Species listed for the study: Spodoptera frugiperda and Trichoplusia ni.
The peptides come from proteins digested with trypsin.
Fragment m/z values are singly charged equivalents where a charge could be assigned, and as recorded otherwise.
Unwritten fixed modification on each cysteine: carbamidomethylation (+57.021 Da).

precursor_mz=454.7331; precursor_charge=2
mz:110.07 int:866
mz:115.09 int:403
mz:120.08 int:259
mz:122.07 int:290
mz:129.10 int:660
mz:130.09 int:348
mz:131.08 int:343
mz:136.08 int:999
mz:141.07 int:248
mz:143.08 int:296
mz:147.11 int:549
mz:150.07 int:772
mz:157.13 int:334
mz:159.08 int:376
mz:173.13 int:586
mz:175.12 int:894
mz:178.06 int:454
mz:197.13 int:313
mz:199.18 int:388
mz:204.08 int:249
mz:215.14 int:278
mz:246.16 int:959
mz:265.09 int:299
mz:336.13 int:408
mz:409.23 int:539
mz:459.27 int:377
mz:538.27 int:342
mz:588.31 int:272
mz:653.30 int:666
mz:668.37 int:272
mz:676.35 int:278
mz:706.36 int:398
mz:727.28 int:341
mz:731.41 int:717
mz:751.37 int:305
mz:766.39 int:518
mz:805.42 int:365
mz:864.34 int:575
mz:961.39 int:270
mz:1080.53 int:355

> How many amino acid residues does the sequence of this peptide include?
It contains 8 residues.

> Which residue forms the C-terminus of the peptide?
Arginine (R)

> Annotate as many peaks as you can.
110.07 imm. H, 115.09 a2, 143.08 b2, 175.12 y1, 409.23 y3, 538.27 y4, 653.30 y5, 766.39 y6

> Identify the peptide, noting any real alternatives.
{"AALDEPHR": "99%"}